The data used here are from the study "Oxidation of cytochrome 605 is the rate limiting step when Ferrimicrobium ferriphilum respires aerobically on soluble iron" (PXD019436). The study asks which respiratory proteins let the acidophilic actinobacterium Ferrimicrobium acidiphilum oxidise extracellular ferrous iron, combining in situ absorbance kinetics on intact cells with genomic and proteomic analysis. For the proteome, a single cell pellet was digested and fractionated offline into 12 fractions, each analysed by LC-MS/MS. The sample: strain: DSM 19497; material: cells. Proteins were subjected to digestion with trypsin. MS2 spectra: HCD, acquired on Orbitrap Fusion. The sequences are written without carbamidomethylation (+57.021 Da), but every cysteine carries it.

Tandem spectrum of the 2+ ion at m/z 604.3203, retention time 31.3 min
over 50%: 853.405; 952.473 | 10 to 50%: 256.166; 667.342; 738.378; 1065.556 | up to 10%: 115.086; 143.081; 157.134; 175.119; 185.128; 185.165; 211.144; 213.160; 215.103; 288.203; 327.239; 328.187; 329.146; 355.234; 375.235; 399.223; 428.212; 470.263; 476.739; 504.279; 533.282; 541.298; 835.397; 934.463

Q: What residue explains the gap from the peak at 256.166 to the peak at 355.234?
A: Peak-to-peak difference 99.068; matches valine (V), residue mass 99.068.

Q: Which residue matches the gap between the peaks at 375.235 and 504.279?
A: The difference is 129.044, which corresponds to glutamate (E), residue mass 129.043.

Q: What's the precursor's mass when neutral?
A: The neutral mass is 1206.626 Da, from (m/z − 1.00728) × 2.

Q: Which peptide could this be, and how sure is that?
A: AAIVDAYESLR, probability 99%

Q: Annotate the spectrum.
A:
  115.09 a2+
  143.08 b2+
  157.13 int(AI-CO)
  175.12 y1+
  185.13 int(AI)
  185.17 int(IV-CO)
  213.16 int(IV)
  215.10 int(VD)
  256.17 b3+
  288.20 y2+
  327.24 a4+
  328.19 int(IVD)
  355.23 b4+
  375.24 y3+
  399.22 int(AIVD)
  470.26 b5+
  476.74 y8++
  504.28 y4+
  533.28 y9++
  541.30 b6+
  667.34 y5+
  738.38 y6+
  835.40 y7-H2O+
  853.41 y7+
  934.46 y8-H2O+
  952.47 y8+
  1065.56 y9+

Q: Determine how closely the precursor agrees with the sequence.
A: The deviation from the calculated m/z of 604.3195 is +1.3 ppm.

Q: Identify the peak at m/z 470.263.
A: The peak at m/z 470.263 belongs to b5+, i.e. the first 5 residues (AAIVD), charge 1+.